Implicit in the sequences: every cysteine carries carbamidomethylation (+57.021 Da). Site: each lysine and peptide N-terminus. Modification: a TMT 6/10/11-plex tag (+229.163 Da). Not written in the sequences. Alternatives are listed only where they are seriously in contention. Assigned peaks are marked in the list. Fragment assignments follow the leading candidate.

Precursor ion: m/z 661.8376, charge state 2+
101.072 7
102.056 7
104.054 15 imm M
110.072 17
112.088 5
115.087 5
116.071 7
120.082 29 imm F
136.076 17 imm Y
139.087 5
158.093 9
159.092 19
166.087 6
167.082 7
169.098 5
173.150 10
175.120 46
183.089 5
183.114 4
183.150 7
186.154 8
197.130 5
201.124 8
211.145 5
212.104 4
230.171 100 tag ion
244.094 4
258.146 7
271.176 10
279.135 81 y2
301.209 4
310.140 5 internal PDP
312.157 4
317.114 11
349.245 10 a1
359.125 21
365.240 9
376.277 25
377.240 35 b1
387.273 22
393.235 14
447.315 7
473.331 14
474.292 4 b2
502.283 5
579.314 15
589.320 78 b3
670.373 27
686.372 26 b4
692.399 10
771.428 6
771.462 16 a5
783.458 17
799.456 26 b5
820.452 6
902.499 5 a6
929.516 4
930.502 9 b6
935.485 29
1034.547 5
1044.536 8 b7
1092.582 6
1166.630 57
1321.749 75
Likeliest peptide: FPDPLMNPY
Confidence in the match: 0.99
Could also be: -
PTMs: only the fixed ones
Monoisotopic mass: 1321.6580 Da
Error: +2.0 ppm
Explained intensity: 43%
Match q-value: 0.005
Observed mass: 1321.661 Da
Termini: one end was not made by the enzyme
Stretches of unproven order: P8-Y9

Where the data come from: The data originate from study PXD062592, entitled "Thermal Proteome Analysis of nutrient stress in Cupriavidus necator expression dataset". The material is from Cupriavidus necator H16. Experimental condition: strain: H16; material: cells. Proteins were proteolysed with trypsin. The instrument used was Q Exactive. The peak lists were processed by MaxQuant, which moves fragments of known charge to their 1+ m/z.